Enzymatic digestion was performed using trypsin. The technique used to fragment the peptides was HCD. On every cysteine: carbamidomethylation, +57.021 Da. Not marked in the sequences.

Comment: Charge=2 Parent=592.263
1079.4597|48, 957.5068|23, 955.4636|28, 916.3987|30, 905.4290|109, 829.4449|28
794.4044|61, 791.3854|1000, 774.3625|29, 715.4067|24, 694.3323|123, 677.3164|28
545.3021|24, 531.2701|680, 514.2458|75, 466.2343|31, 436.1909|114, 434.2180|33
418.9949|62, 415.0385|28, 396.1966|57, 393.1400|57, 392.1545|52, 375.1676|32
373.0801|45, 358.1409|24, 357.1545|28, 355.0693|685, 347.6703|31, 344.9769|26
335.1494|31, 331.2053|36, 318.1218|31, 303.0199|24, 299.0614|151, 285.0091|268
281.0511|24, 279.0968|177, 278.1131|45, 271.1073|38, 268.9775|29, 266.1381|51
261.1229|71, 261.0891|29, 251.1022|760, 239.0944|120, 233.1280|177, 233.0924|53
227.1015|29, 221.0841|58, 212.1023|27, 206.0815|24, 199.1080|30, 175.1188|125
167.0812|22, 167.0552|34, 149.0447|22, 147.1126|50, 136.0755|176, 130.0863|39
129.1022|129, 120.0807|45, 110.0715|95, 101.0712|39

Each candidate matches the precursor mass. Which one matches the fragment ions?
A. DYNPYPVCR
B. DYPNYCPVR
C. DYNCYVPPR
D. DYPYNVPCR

A. Matched b and y ions by option: 12 for A, 7 for B, 6 for C and 6 for D.

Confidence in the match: 99%
Ion assignments: 136.08 -> imm Y | 175.12 -> y1+ | 212.10 -> internal-NP | 233.13 -> internal-PY-CO | 251.10 -> a2+ | 261.09 -> b2-H2O+ | 261.12 -> internal-PY | 266.14 -> y4++ | 278.11 -> internal-YN | 279.10 -> b2+ | 318.12 -> y2-NH3+ | 335.15 -> y2+ | 347.67 -> y5++ | 375.17 -> internal-YNP | 393.14 -> b3+ | 396.20 -> y6++ | 434.22 -> y3+ | 514.25 -> y4-NH3+ | 531.27 -> y4+ | 694.33 -> y5+ | 774.36 -> y6-NH3+ | 791.39 -> y6+ | 905.43 -> y7+